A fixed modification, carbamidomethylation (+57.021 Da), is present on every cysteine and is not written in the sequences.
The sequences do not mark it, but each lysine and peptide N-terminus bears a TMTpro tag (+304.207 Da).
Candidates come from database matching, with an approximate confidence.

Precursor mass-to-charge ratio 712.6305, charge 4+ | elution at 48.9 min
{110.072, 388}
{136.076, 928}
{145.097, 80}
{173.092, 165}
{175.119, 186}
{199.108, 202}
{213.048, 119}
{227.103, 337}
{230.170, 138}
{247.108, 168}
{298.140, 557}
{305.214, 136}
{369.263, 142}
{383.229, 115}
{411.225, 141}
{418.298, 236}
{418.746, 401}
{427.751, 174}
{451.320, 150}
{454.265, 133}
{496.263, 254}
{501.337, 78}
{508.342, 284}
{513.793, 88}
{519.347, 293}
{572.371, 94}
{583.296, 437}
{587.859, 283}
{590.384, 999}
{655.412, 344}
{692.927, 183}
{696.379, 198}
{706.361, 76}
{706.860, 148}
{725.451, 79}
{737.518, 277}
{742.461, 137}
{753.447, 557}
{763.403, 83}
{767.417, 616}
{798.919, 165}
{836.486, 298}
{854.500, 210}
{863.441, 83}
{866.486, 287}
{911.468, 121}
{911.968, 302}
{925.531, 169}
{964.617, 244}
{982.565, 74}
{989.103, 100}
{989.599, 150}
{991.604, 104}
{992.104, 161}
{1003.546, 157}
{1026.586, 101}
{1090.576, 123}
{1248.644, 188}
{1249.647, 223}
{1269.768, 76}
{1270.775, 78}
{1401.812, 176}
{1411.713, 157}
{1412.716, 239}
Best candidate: LTAYTATPEAIYGTSHVAISPSHR
Probability: 0.99
Alternative assignments: none found
Mods: only the fixed ones; Calculated monoisotopic mass: 2846.4887 Da; Precursor error: +1.5 ppm; Matched intensity: 65%; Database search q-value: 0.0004; Protein's organism: Homo sapiens; Stretches of unproven order: P8-I11, G13-T14, P21-H23
Peak annotations:
- immonium H, 110.07
- immonium Y, 136.08
- internal-TA-28, 145.10
- internal-TA, 173.09
- y1, 175.12
- internal-TP, 199.11
- internal-PE, 227.10
- internal-PEA, 298.14
- intact tag, 305.21
- internal-PEAI, 411.23
- b1, 418.30
- y4, 496.26
- b2-18, 501.34
- b2, 519.35
- b3-18, 572.37
- y5, 583.30
- b3, 590.38
- y6, 696.38
- y13^2, 706.36
- a4, 725.45
- b4, 753.45
- y7, 767.42
- b5-18, 836.49
- b5, 854.50
- y8, 866.49
- y17^2, 911.47
- b6, 925.53
- y9, 1003.55
- b7, 1026.59
- y10, 1090.58
- y12, 1248.64
- y12 iso1, 1249.65
- y13, 1411.71
- y13 iso1, 1412.72

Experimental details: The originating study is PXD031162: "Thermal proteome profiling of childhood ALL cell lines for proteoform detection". The sample comes from Homo sapiens. Sample details: material: cells; health: childhood B cell precursor acute lymphoblastic leukemia; extract: soluble protein after heat treatment; fraction: 55. Enzyme: trypsin. Fragment spectra were generated by HCD and measured on Q Exactive HF.